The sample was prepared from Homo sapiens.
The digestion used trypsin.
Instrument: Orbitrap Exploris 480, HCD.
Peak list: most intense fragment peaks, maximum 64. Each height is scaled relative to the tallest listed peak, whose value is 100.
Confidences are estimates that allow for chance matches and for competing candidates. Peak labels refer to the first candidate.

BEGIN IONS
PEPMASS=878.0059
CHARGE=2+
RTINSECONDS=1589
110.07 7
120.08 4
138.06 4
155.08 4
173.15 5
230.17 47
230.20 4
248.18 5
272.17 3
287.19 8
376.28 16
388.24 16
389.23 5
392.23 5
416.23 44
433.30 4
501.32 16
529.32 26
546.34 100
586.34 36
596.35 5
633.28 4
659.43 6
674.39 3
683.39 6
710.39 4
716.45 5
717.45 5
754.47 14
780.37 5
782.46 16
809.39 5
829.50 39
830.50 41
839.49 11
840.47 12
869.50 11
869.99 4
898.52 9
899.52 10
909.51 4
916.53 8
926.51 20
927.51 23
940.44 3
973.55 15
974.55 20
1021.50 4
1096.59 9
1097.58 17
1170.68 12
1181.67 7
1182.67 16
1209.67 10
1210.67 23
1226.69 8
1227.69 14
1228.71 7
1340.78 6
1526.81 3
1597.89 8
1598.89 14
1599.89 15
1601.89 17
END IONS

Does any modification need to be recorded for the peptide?
Yes, a TMT 6/10/11-plex tag on the N-terminus, oxidation on P9, oxidation on P12 and a TMT 6/10/11-plex tag on K14.

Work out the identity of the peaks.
{"y1 +K[TMT6plex]": 376.28, "y2 +G": 433.30, "y3 +P[Oxidation]": 546.34, "y4 +L": 659.43, "y5 +G": 716.45, "y6 +P[Oxidation]": 829.50, "y7 +S": 916.53, "y8 +G": 973.55, "y11 +GPV": 1226.69, "b1 +[TMT6plex]-G": 287.19, "b2 +E": 416.23, "b3 +L": 529.32, "b4 +G": 586.34, "b5 +P": 683.39, "b6 +V": 782.46, "b7 +G": 839.49, "b8 +S": 926.51, "b10 +P[Oxidation]G": 1096.59, "b11 +L": 1209.67, "y7-H2O": 898.52, "a2": 388.24, "a3": 501.32, "a6": 754.47, "a11": 1181.67, "precursor-NH3++": 869.50, "internal GP": 155.08, "whole tag": 230.17, "y6 13C": 830.50, "b8 13C": 927.51}

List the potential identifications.
[TMT6plex]-GELGPVGSP[Oxidation]GLP[Oxidation]GK[TMT6plex]
Posterior probability: 0.90
Lower-ranked matches: none found